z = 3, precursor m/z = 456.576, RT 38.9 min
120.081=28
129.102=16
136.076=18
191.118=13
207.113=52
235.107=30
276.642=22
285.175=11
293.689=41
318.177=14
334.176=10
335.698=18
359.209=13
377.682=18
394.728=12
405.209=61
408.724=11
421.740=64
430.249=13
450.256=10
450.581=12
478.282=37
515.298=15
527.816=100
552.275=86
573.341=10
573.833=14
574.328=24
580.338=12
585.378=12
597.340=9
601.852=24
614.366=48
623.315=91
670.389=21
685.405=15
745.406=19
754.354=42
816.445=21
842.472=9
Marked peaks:
  623.315 y6
  552.275 y5
  405.209 y4
  207.113 internal FS-CO
  614.366 b5
  754.354 y7
  235.107 internal FS
  120.081 imm. F
  276.642 y5^2
  816.445 b7
  745.406 b6
  377.682 y7^2
  129.102 y1-H2O
  515.298 b4
  318.177 y3
  408.724 b7^2
  597.340 b5-NH3
Candidate: WKSIVMAFSGNK
Posterior probability: 99%
Modified residues: none
Formula: C63H98N16O16S
Calculated monoisotopic mass: 1366.7067 Da
Share of listed intensity explained: 53%
Cleavages seen: 6 of 11
Residues whose order the peaks leave open: W1-I4, G10-K12

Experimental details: The sample: run type: standard. Tandem mass spectra were obtained by HCD. The sample consists of synthetic peptides.